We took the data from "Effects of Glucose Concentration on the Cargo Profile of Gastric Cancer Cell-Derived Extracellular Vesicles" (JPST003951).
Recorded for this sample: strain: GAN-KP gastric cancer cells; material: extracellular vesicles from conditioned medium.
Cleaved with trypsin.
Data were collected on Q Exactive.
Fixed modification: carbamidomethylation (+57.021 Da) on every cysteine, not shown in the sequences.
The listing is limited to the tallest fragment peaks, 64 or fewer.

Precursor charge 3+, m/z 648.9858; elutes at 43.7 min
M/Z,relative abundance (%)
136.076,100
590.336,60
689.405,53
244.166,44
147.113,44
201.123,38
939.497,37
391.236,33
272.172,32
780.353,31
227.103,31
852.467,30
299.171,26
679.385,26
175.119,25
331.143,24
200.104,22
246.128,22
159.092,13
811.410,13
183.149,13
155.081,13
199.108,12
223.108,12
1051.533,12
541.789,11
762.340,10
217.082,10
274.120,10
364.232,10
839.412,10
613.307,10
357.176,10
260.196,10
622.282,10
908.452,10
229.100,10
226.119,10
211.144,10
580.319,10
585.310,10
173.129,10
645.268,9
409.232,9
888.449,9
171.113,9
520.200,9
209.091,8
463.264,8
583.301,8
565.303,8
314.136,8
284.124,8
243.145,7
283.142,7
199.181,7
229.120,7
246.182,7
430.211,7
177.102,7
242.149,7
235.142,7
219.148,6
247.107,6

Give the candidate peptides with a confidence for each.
{"NKTDYTGPESYVAQMIK": 0.99}

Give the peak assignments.
147.11 -> y1, 260.20 -> y2, 391.24 -> y3, 590.34 -> y5, 689.41 -> y6, 852.47 -> y7, 939.50 -> y8, 583.30 -> y10++, 243.15 -> b2, 622.28 -> b5, 780.35 -> b7, 226.12 -> b2-NH3, 762.34 -> b7-H2O, 155.08 -> internal GP, 171.11 -> internal VA, 199.11 -> internal PE-CO, 200.10 -> internal AQ, 209.09 -> internal PE-H2O, 217.08 -> internal TD, 227.10 -> internal PE, 284.12 -> internal GPE, 299.17 -> internal VAQ, 314.14 -> internal PES, 331.14 -> internal AQM, 430.21 -> internal VAQM, 136.08 -> imm(Y)

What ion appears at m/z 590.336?
m/z: 590.336 | Ion: y5 | Description: the last 5 residues (AQMIK), charge 1+

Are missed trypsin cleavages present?
missed=1; after K2.